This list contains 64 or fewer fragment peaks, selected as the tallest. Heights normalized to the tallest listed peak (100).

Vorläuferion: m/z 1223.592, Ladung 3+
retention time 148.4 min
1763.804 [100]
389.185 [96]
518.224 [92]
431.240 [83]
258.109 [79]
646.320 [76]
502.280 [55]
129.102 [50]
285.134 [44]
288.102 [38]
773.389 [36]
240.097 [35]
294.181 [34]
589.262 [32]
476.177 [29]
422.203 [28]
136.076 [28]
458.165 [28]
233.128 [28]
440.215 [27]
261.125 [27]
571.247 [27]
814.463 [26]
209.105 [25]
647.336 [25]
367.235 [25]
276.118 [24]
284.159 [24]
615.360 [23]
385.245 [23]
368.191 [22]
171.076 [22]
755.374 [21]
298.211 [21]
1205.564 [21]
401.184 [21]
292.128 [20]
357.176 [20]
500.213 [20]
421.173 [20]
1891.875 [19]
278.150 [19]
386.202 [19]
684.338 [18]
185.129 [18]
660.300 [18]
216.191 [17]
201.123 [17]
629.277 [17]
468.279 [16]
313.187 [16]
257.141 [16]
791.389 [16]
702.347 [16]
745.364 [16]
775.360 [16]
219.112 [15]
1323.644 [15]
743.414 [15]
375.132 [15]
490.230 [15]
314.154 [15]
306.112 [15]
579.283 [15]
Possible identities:
1) TSSMSILAIAGVEPYQEKPGEEYMNEAQLAHFK, 90%
Molecular formula: C162H250N40O53S2
Theoretical neutral mass: 3667.7538 Da
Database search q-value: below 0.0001
Observed mass: 3667.754 Da
Order taken from the database: T1-S3, M4-A8, I9-E17, P19-E26, F32-K33
Peak identities: 1763.804 [y15] | 518.224 [int(EPYQ)] | 431.240 [y3] | 258.109 [b3-H2O] | 646.320 [int(PYQEK)] | 502.280 [y4] | 129.102 [y1-H2O] | 288.102 [int(SSM-H2O)] | 773.389 [b8-H2O] | 294.181 [y2] | 589.262 [b6-H2O] | 476.177 [b5-H2O] | 136.076 [imm. Y] | 814.463 [y7] | 276.118 [b3] | 615.360 [y5] | 385.245 [int(SILA)] | 368.191 [int(QEK-H2O)] | 171.076 [b2-H2O] | 298.211 [int(ILA)] | 357.176 [int(AGVE)] | 421.173 [int(YQE)] | 1891.875 [y16] | 386.202 [int(QEK)] | 313.187 [int(AQL)] | 791.389 [b8] | 702.347 [b7-H2O] | 743.414 [y6] | 375.132 [int(MNE)] | 306.112 [int(SSM)]

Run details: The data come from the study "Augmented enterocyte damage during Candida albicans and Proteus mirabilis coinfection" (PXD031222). Organisms in this study: Candida albicans and Proteus mirabilis HI4320. Sample conditions: strain: HI4320; medium: KBM cell culture medium; treatment: none (unconditioned medium); time: 5 h. Enzyme: trypsin. The instrument was Q Exactive HF.